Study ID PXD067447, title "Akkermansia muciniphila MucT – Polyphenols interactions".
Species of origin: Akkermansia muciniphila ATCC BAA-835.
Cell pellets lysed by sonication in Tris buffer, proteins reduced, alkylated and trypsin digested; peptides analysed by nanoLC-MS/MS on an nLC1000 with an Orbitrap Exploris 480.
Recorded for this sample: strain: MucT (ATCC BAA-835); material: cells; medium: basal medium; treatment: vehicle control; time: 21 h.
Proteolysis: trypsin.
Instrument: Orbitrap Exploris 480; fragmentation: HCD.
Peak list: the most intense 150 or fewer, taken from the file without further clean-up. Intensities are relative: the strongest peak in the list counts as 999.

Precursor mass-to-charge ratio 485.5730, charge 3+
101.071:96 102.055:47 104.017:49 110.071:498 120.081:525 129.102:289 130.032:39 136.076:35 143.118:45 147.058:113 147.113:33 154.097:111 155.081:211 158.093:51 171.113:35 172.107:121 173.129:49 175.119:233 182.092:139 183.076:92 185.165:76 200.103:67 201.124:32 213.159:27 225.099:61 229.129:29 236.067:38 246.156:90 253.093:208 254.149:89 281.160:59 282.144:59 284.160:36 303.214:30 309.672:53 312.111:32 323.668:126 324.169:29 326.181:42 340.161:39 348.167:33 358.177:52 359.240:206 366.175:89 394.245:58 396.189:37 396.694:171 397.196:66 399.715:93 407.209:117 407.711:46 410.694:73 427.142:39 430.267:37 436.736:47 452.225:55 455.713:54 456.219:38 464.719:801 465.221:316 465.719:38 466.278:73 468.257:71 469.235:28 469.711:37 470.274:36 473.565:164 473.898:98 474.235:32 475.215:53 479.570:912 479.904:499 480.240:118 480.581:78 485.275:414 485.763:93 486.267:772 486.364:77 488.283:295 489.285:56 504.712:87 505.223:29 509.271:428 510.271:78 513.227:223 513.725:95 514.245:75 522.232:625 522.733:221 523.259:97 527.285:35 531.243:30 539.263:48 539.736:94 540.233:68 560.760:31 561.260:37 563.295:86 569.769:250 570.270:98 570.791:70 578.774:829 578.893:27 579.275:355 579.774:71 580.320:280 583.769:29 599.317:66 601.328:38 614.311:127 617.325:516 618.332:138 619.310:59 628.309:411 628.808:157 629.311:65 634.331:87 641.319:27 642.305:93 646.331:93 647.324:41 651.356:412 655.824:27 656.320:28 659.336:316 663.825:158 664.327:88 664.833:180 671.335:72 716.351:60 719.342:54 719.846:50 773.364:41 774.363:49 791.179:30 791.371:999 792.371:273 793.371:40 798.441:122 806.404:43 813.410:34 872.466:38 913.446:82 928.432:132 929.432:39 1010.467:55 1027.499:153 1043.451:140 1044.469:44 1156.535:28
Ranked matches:
1. QAVLDHC[+71.0371]EELAR | 90%
Modifications: propionamide on C7
Precursor mass error: -0.8 ppm
Explained intensity: 62%
Bonds covered: 11 of 11
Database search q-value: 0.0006
Protein match: Proline--tRNA ligase (proS, B2UL92)
Residues: 320-331
Species: Akkermansia muciniphila
Order taken from the database: none
Marked peaks:
- a1, 101.071
- imm. E, 102.055
- imm. H, 110.071
- int(AV-CO), 143.118
- y1-NH3, 158.093
- int(AV), 171.113
- a2, 172.107
- y1, 175.119
- b2-H2O, 182.092
- b2-NH3, 183.076
- int(VL-CO), 185.165
- b2, 200.103
- int(VL), 213.159
- int(DH-CO), 225.099
- y2-NH3, 229.129
- y2, 246.156
- int(DH), 253.093
- b3-H2O, 281.160
- b3-NH3, 282.144
- int(HC[+71.0371]), 312.111
- b6-H2O^2+, 323.668
- b6-H2O^2+ M+1, 324.169
- y3, 359.240
- int(LDH), 366.175
- b4-H2O, 394.245
- y6^2+, 396.189
- b7-H2O^2+, 410.694
- int(DHC[+71.0371]), 427.142
- y7-H2O^2+, 455.713
- y7-H2O^2+ M+1, 456.219
- y7^2+, 464.719
- y7^2+ M+1, 465.221
- y7^2+ M+2, 465.719
- y4-H2O, 470.274
- b8-H2O^2+, 475.215
- precursor-H2O^3+, 479.570
- precursor-H2O^3+ M+1, 479.904
- precursor-H2O^3+ M+2, 480.240
- y4, 488.283
- y4 M+1, 489.285
- b5-H2O, 509.271
- b5-H2O M+1, 510.271
- y8-H2O^2+, 513.227
- y8-H2O^2+ M+1, 513.725
- y8^2+, 522.232
- y8^2+ M+1, 522.733
- b5, 527.285
- b9-H2O^2+, 539.736
- b9-H2O^2+ M+1, 540.233
- y9-H2O^2+, 569.769
- y9-H2O^2+ M+1, 570.270
- y9^2+, 578.774
- y9^2+ M+1, 579.275
- y9^2+ M+2, 579.774
- y5-H2O, 599.317
- y5, 617.325
- y5 M+1, 618.332
- y10^2+, 628.309
- y10^2+ M+1, 628.808
- y10^2+ M+2, 629.311
- b6-H2O, 646.331
- y11^2+, 663.825
- y11^2+ M+1, 664.327
- y6-H2O, 773.364
- y6, 791.371
- y6 M+1, 792.371
- y6 M+2, 793.371
- y7, 928.432
- y7 M+1, 929.432
- y8, 1043.451
- y9, 1156.535